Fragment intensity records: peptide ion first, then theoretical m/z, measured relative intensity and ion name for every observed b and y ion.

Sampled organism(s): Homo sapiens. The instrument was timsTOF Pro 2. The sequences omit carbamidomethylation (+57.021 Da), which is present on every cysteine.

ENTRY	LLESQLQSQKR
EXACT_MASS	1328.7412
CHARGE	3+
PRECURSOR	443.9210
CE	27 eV
303.214: I = 108 [y2]
380.227: I = 71 [y6++]
431.272: I = 149 [y3]
444.257: I = 114 [y7++]
487.773: I = 341 [y8++]
518.305: I = 962 [y4]
552.294: I = 574 [y9++]
571.309: I = 47 [b5]
608.836: I = 119 [y10++]
646.363: I = 810 [y5]
684.393: I = 22 [b6]
759.447: I = 999 [y6]
887.506: I = 198 [y7]
899.483: I = 32 [b8]
974.538: I = 106 [y8]
1103.580: I = 129 [y9]

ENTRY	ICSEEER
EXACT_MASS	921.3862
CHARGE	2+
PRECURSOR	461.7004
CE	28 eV
274.122: I = 97 [b2]
304.162: I = 133 [y2]
433.204: I = 262 [y3]
562.247: I = 543 [y4]
649.279: I = 999 [y5]
809.309: I = 827 [y6]

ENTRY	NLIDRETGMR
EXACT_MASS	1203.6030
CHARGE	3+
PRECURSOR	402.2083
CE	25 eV
363.181: I = 160 [y3]
375.190: I = 306 [y6++]
432.703: I = 477 [y7++]
450.233: I = 500 [b8++]
464.229: I = 306 [y4]
489.245: I = 999 [y8++]
545.787: I = 102 [y9++]
593.271: I = 152 [y5]

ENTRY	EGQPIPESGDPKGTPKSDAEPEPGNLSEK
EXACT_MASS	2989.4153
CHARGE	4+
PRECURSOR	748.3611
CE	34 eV
315.130: I = 577 [b3]
372.698: I = 999 [y7++]
485.746: I = 677 [y9++]
525.267: I = 677 [b5]
647.336: I = 544 [y6]
697.333: I = 266 [b14++]
744.389: I = 888 [y7]
799.389: I = 977 [y15++]
873.431: I = 988 [y8]
878.423: I = 977 [y17++]
970.484: I = 755 [y9]
990.997: I = 843 [y19++]
1120.537: I = 500 [y22++]
1170.564: I = 100 [y11]
1185.059: I = 866 [y23++]
1233.585: I = 877 [y24++]
1235.590: I = 422 [b12]

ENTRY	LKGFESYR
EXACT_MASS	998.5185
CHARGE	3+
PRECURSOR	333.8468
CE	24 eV
299.208: I = 546 [b3]
338.182: I = 999 [y2]
425.214: I = 783 [y3]
554.257: I = 536 [y4]
758.347: I = 494 [y6]

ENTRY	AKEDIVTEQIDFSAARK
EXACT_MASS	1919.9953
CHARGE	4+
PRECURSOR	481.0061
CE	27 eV
329.182: I = 552 [b3]
379.208: I = 763 [b7++]
397.711: I = 416 [y7++]
444.209: I = 484 [b4]
445.288: I = 422 [y4]
454.253: I = 348 [y8++]
518.283: I = 472 [y9++]
532.320: I = 999 [y5]
557.293: I = 440 [b5]
582.804: I = 602 [y10++]
633.328: I = 453 [y11++]
656.361: I = 273 [b6]
679.389: I = 614 [y6]
739.404: I = 366 [y13++]
757.409: I = 348 [b7]
774.383: I = 652 [b14++]
794.416: I = 701 [y7]
886.452: I = 478 [b8]
907.500: I = 422 [y8]
1014.510: I = 502 [b9]
1035.558: I = 74 [y9]

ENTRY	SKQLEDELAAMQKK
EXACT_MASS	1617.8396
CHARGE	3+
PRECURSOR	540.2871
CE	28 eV
344.193: I = 240 [b3]
395.236: I = 567 [y7++]
403.266: I = 526 [y3]
457.277: I = 479 [b4]
517.271: I = 403 [y9++]
534.307: I = 368 [y4]
586.320: I = 648 [b5]
605.344: I = 444 [y5]
638.334: I = 555 [y11++]
676.381: I = 999 [y6]
701.346: I = 339 [b6]
702.364: I = 520 [y12++]
789.465: I = 497 [y7]
830.389: I = 456 [b7]
943.473: I = 164 [b8]
1033.535: I = 164 [y9]
1085.547: I = 58 [b10]

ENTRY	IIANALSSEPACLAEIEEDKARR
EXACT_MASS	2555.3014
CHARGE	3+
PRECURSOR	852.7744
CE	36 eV
227.175: I = 384 [b2]
298.213: I = 467 [b3]
412.255: I = 205 [b4]
483.293: I = 864 [b5]
530.352: I = 380 [y4]
596.377: I = 349 [b6]
608.818: I = 279 [y10++]
645.379: I = 140 [y5]
683.409: I = 231 [b7]
745.375: I = 244 [y12++]
774.422: I = 44 [y6]
780.894: I = 205 [y13++]
829.420: I = 388 [y14++]
893.941: I = 113 [y15++]
899.483: I = 188 [b9]
937.457: I = 550 [y16++]
980.973: I = 999 [y17++]
1037.515: I = 371 [y18++]
1073.034: I = 314 [y19++]
1130.055: I = 445 [y20++]
1145.591: I = 340 [y9]
1165.574: I = 759 [y21++]
1222.116: I = 249 [y22++]
1227.604: I = 292 [b12]
1340.688: I = 253 [b13]
1653.852: I = 140 [b16]

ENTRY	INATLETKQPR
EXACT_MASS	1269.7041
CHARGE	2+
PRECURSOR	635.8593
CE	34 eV
228.134: I = 313 [b2]
272.172: I = 541 [y2]
299.171: I = 470 [b3]
400.219: I = 259 [b4]
400.230: I = 999 [y3]
528.325: I = 379 [y4]
629.373: I = 572 [y5]
642.346: I = 626 [b6]
743.393: I = 241 [b7]
758.416: I = 860 [y6]
871.488: I = 211 [b8]
871.500: I = 632 [y7]
972.547: I = 66 [y8]
1043.584: I = 409 [y9]
1157.627: I = 289 [y10]

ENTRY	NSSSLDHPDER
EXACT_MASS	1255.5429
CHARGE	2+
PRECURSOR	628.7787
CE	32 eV
304.162: I = 967 [y2]
376.146: I = 292 [b4]
489.230: I = 221 [b5]
516.241: I = 837 [y4]
604.257: I = 545 [b6]
653.300: I = 999 [y5]
741.316: I = 281 [b7]
768.327: I = 535 [y6]
881.411: I = 189 [y7]
953.396: I = 113 [b9]
968.443: I = 243 [y8]
1055.475: I = 324 [y9]
1082.438: I = 157 [b10]
1142.507: I = 189 [y10]

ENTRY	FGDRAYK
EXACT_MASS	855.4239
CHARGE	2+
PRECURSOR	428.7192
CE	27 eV
476.225: I = 266 [b4]
537.314: I = 279 [y4]
547.262: I = 627 [b5]
652.341: I = 447 [y5]
709.363: I = 999 [y6]
710.326: I = 274 [b6]